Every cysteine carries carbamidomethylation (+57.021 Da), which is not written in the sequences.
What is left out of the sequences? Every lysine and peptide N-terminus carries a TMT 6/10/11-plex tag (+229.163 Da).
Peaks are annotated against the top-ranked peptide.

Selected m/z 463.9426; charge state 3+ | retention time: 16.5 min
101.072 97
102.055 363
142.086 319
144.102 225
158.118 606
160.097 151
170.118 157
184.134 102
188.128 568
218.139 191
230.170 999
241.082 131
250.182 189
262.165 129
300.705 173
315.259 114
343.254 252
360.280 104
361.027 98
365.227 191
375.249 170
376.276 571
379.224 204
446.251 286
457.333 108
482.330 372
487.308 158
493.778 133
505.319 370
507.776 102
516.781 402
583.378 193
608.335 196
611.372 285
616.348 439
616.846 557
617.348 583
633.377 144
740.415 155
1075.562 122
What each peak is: -
Putative IDs: none found
Precursor neutral mass: 1388.806 Da

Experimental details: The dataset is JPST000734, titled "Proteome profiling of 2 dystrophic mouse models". Taxon: Mus musculus. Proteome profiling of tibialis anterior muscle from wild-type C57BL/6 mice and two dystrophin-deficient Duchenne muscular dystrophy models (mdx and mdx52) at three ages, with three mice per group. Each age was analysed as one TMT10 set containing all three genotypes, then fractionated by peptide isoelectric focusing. Recorded for this sample: strain: C57BL/6 background; material: tibialis anterior muscle; health: mixed: healthy and Duchenne muscular dystrophy models; time: 80 weeks of age; multiplexed genotypes: wild type, mdx, mdx52 (3 mice each); fraction: IEF fraction 72. Peptides were generated by digestion with trypsin. MS2 spectra: HCD, acquired on Q Exactive.